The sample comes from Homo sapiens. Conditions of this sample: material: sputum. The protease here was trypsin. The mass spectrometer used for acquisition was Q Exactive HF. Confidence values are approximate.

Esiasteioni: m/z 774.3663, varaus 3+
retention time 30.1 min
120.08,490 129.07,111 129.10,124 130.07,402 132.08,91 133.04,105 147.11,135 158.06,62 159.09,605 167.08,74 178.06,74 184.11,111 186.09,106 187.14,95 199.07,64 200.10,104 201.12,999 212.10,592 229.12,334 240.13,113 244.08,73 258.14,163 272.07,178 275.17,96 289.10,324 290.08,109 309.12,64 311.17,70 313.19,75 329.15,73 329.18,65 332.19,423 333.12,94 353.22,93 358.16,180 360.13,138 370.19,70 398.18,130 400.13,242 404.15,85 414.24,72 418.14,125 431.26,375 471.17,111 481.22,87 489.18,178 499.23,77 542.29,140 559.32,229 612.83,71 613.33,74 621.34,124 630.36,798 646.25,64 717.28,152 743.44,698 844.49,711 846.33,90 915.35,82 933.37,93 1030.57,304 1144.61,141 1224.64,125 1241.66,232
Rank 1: DIEC(cam)QAESFPNWTLAQVGQK
Probability: 99%
Mods: carbamidomethylation on C4
Chemical formula: C101H153N27O34S
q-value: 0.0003
Observed mass: 2320.077 Da
Order not fixed by the main ion series: D1-I2, C4-Q5
Ions assigned:
120.08,490 [immonium F] 129.07,111 [unknown] 129.10,124 [y1-H2O] 130.07,402 [unknown] 132.08,91 [unknown] 133.04,105 [immonium C(cam)] 147.11,135 [y1] 158.06,62 [unknown] 159.09,605 [immonium W] 167.08,74 [unknown] 178.06,74 [unknown] 184.11,111 [internal PN-CO] 186.09,106 [internal GQ] 187.14,95 [unknown] 199.07,64 [unknown] 200.10,104 [internal QA] 201.12,999 [a2] 212.10,592 [internal PN] 229.12,334 [b2] 240.13,113 [unknown] 244.08,73 [unknown] 258.14,163 [y2-NH3] 272.07,178 [internal EC(cam)-H2O] 275.17,96 [y2] 289.10,324 [internal C(cam)Q] 290.08,109 [internal EC(cam)] 309.12,64 [unknown] 311.17,70 [unknown] 313.19,75 [internal LAQ] 329.15,73 [internal QAE] 329.18,65 [unknown] 332.19,423 [y3] 333.12,94 [unknown] 353.22,93 [unknown] 358.16,180 [b3] 360.13,138 [internal C(cam)QA] 370.19,70 [unknown] 398.18,130 [internal PNW] 400.13,242 [internal EC(cam)Q-H2O] 404.15,85 [unknown] 414.24,72 [y4-NH3] 418.14,125 [internal EC(cam)Q] 431.26,375 [y4] 471.17,111 [unknown] 481.22,87 [unknown] 489.18,178 [internal EC(cam)QA] 499.23,77 [internal PNWT] 542.29,140 [y5-NH3] 559.32,229 [y5] 612.83,71 [y11-NH3²⁺] 613.33,74 [y6-NH3] 621.34,124 [y11²⁺] 630.36,798 [y6] 646.25,64 [b5] 717.28,152 [b6] 743.44,698 [y7] 844.49,711 [y8] 846.33,90 [b7] 915.35,82 [b8-H2O] 933.37,93 [b8] 1030.57,304 [y9] 1144.61,141 [y10] 1224.64,125 [y11-NH3] 1241.66,232 [y11]